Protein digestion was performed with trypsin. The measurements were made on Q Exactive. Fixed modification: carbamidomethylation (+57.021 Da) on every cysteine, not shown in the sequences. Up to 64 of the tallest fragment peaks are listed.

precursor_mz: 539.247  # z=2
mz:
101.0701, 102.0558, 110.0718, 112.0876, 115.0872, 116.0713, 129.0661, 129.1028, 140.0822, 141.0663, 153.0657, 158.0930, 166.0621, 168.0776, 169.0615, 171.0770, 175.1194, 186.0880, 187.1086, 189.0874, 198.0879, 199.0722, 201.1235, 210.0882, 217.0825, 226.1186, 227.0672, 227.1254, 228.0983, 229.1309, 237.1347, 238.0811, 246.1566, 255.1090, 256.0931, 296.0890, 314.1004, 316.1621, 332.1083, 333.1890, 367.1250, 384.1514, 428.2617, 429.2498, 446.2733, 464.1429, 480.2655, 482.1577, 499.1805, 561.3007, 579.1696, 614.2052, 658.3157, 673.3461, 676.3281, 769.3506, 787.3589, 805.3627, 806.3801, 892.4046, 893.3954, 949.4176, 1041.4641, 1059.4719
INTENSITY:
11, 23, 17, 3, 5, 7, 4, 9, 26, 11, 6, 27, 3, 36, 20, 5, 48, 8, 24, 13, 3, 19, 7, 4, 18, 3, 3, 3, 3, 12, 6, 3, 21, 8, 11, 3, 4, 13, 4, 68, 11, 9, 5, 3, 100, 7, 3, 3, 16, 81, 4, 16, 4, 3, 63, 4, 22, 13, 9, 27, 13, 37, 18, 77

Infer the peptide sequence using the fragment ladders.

The precursor at m/z 539.247, charge 2+, has a neutral mass of 1076.479 Da.

y-ion series, C-terminus onward, starting at 19.018 (water plus a proton):
y1 175.1194: +156.1016 = R
y2 246.1566: +71.0372 = A
y3 333.1890: +87.0324 = S
y4 446.2733: +113.0843 = L/I
y5 561.3007: +115.0274 = D
y6 676.3281: +115.0274 = D
y8 892.4046: +216.0765 = a gap that could be D + T, or E + S
y9 949.4176: +57.0130 = G
Intact peptide (MH+) less the final y ion: 128.07 = Q

Combined: QG[216.0765 Da]DDLSAR. These steps give only the mass of each gap. L stands for leucine or isoleucine, which have the same mass.

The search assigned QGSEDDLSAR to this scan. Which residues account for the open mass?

216.0765 Da is SE, whose residues add up to 216.075.
Total: 1076.473 Da calculated, 1076.479 Da from the precursor.

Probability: 0.99
Peak annotations:
| m/z | ion |
|---|---|
| 175.1194 | y1+ |
| 246.1566 | y2+ |
| 333.1890 | y3+ |
| 446.2733 | y4+ |
| 561.3007 | y5+ |
| 676.3281 | y6+ |
| 892.4046 | y8+ |
| 949.4176 | y9+ |
| 186.0880 | b2+ |
| 229.1309 | y2-NH3+ |
| 316.1621 | y3-NH3+ |
| 428.2617 | y4-H2O+ |
| 429.2498 | y4-NH3+ |
| 658.3157 | y6-H2O+ |
| 787.3589 | y7-H2O+ |
| 168.0776 | b2-H2O+ |
| 169.0615 | b2-NH3+ |
| 255.1090 | b3-H2O+ |
| 256.0931 | b3-NH3+ |
| 384.1514 | b4-H2O+ |
| 499.1805 | b5-H2O+ |
| 614.2052 | b6-H2O+ |
| 101.0701 | a1+ |
| 158.0930 | a2+ |
| 189.0874 | SE-CO internal |
| 199.0722 | SE-H2O internal |
| 201.1235 | LS internal |
| 217.0825 | SE internal |
| 314.1004 | SED-H2O internal |
| 332.1083 | SED internal |
| 102.0558 | imm E |
| 112.0876 | imm R-NH3 |